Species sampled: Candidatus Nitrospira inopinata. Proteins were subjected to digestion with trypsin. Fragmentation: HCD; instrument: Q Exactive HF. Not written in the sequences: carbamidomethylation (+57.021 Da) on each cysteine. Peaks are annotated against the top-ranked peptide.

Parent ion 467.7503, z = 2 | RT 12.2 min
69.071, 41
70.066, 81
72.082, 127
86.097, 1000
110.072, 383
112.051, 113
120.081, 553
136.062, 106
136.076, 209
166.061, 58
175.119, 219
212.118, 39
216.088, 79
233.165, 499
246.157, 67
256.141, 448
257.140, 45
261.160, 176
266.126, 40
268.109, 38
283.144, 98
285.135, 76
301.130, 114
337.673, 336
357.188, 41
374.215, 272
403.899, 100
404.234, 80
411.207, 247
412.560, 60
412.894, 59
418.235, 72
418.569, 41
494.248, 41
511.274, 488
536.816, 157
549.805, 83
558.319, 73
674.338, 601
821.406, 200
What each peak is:
y1 175.119
y2 246.157
y3 374.215
y4 511.274
y4++ 256.141
y5 674.338
y5++ 337.673
y6 821.406
y6++ 411.207
b2 261.160
y3-NH3 357.188
y4-NH3 494.248
a2 233.165
internal-HQ 266.126
internal-YH 301.130
immonium L/I 86.097
immonium H 110.072
immonium F 120.081
immonium Y 136.076
Top candidate: IFYHQAR (very strong)
Mods: none | Intensity explained: 79% | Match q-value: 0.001 | Source protein: Propionyl-CoA carboxylase (pccB, A0A0S4KN96) | Residues: 166-172 | Measured neutral mass: 933.486 Da